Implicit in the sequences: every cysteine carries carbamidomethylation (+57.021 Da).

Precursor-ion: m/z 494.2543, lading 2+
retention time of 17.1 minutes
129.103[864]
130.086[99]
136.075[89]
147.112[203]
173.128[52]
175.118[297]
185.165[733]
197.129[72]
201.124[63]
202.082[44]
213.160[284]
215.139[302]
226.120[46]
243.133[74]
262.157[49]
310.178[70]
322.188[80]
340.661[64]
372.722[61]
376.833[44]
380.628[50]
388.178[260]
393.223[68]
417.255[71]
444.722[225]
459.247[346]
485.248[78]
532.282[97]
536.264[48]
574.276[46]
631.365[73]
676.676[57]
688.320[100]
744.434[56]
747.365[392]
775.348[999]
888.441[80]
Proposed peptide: VLSNDHFR (confidence 0.99)
Modifications: none
Molecular formula: C43H66N14O13
Mass error: +0.7 ppm
Matched intensity: 56%
Cleavages seen: 7 of 7
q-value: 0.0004
From protein: Large ribosomal subunit protein eL13 (rpl13, Q54E20)
Protein positions: 7-14
Species: Dictyostelium discoideum
Labelled peaks: 175.12 y_1, 322.19 y_2, 459.25 y_3, 574.28 y_4, 688.32 y_5, 775.35 y_6, 388.18 y_6^2+, 888.44 y_7, 444.72 y_7^2+, 213.16 b_2, 185.17 a_2, 485.25 p-H2O^2+, 173.13 internal LS-CO, 201.12 internal LS, 202.08 internal SN

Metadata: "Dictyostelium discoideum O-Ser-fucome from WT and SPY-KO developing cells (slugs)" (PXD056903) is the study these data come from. The sample comes from Dictyostelium discoideum. Sample conditions: strain: AX3; genotype: wild type; treatment: immunoprecipitation with anti-O-Ser-fucose antibody; extract: anti-FOS immunoprecipitate. Protease: trypsin. MS2 spectra: HCD, acquired on Q Exactive Plus.